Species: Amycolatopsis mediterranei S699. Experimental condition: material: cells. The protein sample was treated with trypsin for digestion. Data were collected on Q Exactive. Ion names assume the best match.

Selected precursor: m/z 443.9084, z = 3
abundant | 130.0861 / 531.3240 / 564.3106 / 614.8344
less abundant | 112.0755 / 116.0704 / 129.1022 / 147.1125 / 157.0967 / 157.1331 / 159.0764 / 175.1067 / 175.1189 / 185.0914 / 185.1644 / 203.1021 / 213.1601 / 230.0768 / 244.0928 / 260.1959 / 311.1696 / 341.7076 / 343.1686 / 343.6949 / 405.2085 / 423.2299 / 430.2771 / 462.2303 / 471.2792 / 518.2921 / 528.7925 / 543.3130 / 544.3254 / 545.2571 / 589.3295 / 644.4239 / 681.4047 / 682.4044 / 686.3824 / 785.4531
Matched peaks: y1 +R (175.12) | y3 +TE (405.21) | y4 +L (518.29) | y5 +A (589.33) | y6 +P (686.38) | y6^2 (343.69) | y7 +V (785.45) | y8^2 +R (471.28) | y9^2 +D (528.79) | y10^2 +A (564.31) | y11^2 +T (614.83) | b2 +TT (203.10) | b2-H2O (185.09) | a2 (175.11)
Best match: TTADRVPALTER (99%)
PTMs: none
Elemental formula: C55H96N18O20
Precursor error: -1.1 ppm
Cleavages seen: 10 of 11
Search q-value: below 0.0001
From protein: Periplasmic divalent cation tolerance protein (RAM_26325, A0A9R0NZZ0)
Protein positions: 62-73
Organism: Amycolatopsis mediterranei
Residues whose order the peaks leave open: T10-E11